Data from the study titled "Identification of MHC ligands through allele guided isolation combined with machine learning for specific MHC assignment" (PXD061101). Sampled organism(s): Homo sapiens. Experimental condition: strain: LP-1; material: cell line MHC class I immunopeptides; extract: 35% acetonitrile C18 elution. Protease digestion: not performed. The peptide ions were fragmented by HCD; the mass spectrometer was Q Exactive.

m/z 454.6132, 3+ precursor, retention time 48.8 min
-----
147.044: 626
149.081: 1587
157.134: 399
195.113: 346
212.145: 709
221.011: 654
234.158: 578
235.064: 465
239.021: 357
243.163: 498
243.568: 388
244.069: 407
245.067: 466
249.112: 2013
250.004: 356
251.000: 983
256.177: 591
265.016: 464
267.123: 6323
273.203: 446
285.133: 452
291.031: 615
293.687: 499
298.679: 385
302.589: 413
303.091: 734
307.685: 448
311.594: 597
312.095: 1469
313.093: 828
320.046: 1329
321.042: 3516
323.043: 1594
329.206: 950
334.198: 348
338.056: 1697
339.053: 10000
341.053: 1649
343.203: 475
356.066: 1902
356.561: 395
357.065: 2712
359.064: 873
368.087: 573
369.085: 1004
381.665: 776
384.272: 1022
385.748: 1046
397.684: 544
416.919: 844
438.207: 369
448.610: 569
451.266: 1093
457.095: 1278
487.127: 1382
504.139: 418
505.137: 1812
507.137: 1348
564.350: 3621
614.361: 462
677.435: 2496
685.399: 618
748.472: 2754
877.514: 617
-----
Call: RVKTEALIRYL
Probability: 0.99
PTMs: none
Error: -1.0 ppm
Bonds covered: 7 of 10
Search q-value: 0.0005
Source protein: PI-PLC X domain-containing protein 1 (PLCXD1, Q9NUJ7)
Protein's organism: Homo sapiens
Measured neutral mass: 1360.818 Da
Peak labels: 234.16 is b4-H2O++, 243.16 is b4++, 256.18 is b2, 298.68 is b5-H2O++, 307.69 is b5++, 334.20 is b6-H2O++, 343.20 is b6++, 384.27 is b3, 448.61 is parent-H2O+++, 451.27 is y3, 564.35 is y4, 614.36 is b5, 677.44 is y5, 685.40 is b6, 748.47 is y6, 877.51 is y7